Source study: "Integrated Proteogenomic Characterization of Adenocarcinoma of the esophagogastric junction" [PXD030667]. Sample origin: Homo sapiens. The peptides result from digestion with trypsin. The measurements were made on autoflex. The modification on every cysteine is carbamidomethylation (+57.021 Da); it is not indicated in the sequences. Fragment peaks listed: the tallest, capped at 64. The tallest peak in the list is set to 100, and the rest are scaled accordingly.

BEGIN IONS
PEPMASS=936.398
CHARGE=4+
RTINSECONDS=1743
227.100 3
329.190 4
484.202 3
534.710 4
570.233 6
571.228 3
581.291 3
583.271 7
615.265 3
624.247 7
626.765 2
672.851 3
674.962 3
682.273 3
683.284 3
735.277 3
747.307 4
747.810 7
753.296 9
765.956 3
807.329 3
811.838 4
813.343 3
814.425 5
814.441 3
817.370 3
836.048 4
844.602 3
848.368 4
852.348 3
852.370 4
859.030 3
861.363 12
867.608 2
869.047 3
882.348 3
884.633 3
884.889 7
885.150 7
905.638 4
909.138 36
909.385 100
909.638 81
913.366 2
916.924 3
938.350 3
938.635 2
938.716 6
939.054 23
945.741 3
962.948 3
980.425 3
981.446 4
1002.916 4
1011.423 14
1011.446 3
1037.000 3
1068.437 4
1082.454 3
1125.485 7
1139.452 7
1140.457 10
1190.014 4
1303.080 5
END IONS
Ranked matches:
* GAHGETEAEEGAPEGAEVPQGGEETSGAQQVEGAS[Phospho]PGR (confidence 0.90)
PTMs: phosphorylation on S35
Intensity explained: 26%
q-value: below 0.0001
Protein: Chloride intracellular channel protein 6 (CLIC6, Q96NY7)
Protein positions: 78-115
Organism: Homo sapiens
Precursor neutral mass: 3741.563 Da
Residues the ladder does not order: G1-E7, A8-E9, E10-G11, P13-E14, G15-A16, P19-Q29, G33-S35, P36-R38
Peaks accounted for: 329.190 y_3 | 484.202 PEGAE internal | 534.710 b_11++ | 570.233 b_12++ | 583.271 PEGAEV internal | 624.247 y_6 | 682.273 b_7 | 683.284 b_14++ | 735.277 y_7-H2O | 747.307 b_16++ | 747.810 b_16++ 13C | 753.296 y_7 | 811.838 b_17++ | 852.370 y_8 | 861.363 b_18++ | 882.348 b_9 | 980.425 y_9 | 1002.916 y_20-NH3++ | 1011.423 y_20++ | 1068.437 b_11 | 1125.485 y_22++ | 1139.452 b_12 | 1140.457 b_12 13C